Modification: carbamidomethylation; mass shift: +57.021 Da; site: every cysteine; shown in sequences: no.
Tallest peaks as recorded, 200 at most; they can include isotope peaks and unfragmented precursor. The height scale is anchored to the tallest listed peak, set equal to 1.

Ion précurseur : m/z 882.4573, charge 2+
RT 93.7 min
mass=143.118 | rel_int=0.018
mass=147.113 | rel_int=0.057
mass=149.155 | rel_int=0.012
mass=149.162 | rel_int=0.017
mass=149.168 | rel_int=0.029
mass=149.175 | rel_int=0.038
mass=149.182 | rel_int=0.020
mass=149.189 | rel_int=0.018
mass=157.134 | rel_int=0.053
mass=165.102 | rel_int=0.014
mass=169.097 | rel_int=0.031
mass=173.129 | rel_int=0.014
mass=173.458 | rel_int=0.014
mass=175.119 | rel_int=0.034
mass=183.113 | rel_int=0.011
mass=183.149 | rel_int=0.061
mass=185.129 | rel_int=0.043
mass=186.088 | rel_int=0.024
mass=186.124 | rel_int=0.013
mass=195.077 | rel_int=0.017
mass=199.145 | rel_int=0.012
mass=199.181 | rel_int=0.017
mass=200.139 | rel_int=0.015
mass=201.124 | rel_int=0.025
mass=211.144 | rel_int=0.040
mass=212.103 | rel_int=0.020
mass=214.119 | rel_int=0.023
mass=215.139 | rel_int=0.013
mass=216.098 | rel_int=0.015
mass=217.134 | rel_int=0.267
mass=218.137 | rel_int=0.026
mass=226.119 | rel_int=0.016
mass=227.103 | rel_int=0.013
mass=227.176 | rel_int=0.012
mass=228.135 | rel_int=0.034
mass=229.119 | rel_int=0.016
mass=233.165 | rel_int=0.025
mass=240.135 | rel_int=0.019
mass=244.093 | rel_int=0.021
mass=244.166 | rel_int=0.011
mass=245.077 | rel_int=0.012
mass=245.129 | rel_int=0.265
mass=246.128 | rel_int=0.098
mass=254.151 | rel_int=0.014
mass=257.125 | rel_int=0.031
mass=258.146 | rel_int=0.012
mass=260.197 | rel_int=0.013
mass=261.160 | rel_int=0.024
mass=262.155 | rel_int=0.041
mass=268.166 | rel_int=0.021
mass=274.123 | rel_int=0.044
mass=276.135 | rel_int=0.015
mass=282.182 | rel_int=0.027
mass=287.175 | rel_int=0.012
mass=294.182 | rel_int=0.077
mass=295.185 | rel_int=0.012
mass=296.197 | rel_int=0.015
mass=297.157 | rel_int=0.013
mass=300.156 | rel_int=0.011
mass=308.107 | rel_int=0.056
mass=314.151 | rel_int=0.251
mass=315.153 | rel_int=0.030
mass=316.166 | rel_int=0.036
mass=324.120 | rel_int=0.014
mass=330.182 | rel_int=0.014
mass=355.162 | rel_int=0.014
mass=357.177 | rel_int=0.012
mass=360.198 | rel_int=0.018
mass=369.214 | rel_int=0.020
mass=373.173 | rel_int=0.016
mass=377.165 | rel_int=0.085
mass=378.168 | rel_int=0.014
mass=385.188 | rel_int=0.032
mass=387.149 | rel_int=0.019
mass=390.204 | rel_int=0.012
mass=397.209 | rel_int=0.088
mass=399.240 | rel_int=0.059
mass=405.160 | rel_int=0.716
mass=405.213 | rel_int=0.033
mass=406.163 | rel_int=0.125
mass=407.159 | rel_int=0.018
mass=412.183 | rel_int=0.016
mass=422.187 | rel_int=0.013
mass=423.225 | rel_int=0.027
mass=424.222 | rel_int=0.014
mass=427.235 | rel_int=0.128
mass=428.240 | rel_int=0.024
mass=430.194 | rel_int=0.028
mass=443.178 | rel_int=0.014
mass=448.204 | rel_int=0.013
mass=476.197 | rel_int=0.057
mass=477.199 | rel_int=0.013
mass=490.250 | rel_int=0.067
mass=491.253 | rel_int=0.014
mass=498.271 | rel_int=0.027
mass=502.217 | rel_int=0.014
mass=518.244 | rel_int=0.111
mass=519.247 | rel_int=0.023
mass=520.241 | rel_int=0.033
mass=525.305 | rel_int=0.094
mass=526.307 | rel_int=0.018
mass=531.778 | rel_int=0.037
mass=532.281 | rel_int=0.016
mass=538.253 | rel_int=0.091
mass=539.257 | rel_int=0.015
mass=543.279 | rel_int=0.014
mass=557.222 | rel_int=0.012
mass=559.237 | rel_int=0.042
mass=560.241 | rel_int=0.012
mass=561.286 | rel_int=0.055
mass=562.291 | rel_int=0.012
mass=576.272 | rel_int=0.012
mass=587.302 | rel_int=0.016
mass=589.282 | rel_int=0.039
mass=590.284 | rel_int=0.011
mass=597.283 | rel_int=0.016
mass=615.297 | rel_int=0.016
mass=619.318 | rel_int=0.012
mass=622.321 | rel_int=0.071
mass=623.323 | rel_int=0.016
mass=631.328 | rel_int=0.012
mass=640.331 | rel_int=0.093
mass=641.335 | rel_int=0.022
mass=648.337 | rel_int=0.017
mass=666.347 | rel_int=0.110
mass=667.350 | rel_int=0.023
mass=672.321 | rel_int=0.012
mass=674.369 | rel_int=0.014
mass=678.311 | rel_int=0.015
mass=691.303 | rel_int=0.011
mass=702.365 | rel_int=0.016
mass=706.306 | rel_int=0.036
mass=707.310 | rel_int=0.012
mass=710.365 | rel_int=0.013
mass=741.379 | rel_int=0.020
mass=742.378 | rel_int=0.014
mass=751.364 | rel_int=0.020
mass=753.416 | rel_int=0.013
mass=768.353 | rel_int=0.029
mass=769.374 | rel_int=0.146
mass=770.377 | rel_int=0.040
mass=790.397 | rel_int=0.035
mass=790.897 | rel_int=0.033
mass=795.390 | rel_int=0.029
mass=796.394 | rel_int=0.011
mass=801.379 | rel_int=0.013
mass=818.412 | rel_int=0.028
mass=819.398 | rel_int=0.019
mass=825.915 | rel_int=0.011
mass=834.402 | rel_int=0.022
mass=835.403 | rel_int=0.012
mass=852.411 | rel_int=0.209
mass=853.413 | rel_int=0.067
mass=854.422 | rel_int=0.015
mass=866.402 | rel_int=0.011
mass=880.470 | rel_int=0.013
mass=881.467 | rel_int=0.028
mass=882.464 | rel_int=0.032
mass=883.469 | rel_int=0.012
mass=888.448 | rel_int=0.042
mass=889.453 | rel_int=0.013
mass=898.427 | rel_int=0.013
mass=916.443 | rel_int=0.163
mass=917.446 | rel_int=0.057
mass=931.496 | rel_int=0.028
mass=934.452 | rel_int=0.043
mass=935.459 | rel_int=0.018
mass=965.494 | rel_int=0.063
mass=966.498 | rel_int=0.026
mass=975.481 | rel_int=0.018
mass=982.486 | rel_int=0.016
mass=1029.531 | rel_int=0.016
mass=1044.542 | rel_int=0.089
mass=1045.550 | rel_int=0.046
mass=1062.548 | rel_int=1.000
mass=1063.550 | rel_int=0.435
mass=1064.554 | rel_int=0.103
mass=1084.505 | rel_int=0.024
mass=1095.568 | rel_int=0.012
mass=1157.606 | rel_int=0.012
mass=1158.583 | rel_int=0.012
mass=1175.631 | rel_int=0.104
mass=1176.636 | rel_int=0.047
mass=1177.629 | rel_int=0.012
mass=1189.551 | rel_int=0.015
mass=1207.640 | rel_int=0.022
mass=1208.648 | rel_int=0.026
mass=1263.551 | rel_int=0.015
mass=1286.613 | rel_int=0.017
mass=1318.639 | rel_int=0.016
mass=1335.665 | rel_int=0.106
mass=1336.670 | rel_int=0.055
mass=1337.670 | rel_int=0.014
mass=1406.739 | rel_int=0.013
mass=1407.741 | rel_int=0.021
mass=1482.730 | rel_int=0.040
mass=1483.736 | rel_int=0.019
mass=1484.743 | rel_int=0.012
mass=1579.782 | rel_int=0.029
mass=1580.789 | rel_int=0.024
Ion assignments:
ion	m/z
y1 +K	147.113
y2 +F	294.182
y3 +E	423.225
y4 +D	538.253
y5 +K	666.347
y6 +E	795.390
y7 +G	852.411
y8 +I	965.494
y9 +P	1062.548
y9^2	531.778
y10 +I	1175.631
y11 +C	1335.665
y12 +F	1482.730
y13 +P	1579.782
y13^2	790.397
y14^2 +A	825.915
b2 +IA	185.129
b3 +P	282.182
b5 +FC	589.282
b6 +I	702.365
y3-H2O	405.213
y4-H2O	520.241
y5-H2O	648.337
y7-H2O	834.402
y9-H2O	1044.542
y11-NH3	1318.639
b11-H2O	1208.648
a2	157.134
a5	561.286
a6	674.369
int PIG	268.166
int IGE	300.156
int APF	316.166
int EKD-H2O	355.162
int EKD	373.173
int PIGE	397.209
int PFC	405.160
int GEKD	430.194
int APFC	476.197
int EKDE	502.217
int PFCI	518.244
int PIGEK	525.305
int PFCIP	615.297
int PIGEKD	640.331
y2 13C	295.185
int PFC 13C	406.163
int APFC 13C	477.199
int PFCI 13C	519.247
int PIGEK 13C	526.307
y9^2 13C	532.281
y4 13C	539.257
a5 13C	562.291
b5 13C	590.284
int PIGEKD 13C	641.335
y5 13C	667.350
y13^2 13C	790.897
y6 13C	796.394
y7-H2O 13C	835.403
y7 13C	853.413
y7 13C2	854.422
y8 13C	966.498
y9-H2O 13C	1045.550
y9 13C	1063.550
y9 13C2	1064.554
y10 13C	1176.636
y10 13C2	1177.629
y11 13C	1336.670
y11 13C2	1337.670
y12 13C	1483.736
y12 13C2	1484.743
y13 13C	1580.789
Best match: IAPFCIPIGEKDEFK
Match probability: 99%
Mods: only the fixed ones
Theoretical neutral mass: 1762.8964 Da
Error: +2.1 ppm
Matched intensity: 56%
Bonds covered: 14 of 14
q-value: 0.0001
Order not shown by the fragments: none

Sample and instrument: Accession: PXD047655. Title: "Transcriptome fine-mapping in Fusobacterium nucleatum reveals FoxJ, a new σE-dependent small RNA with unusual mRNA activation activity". The material is from Fusobacterium nucleatum subsp. nucleatum ATCC 23726. The sample: strain: ATCC 23726; material: cells; genome: NZ_CP028109.1. Peptides were generated by digestion with trypsin. Recorded with HCD fragmentation (instrument: Orbitrap Fusion).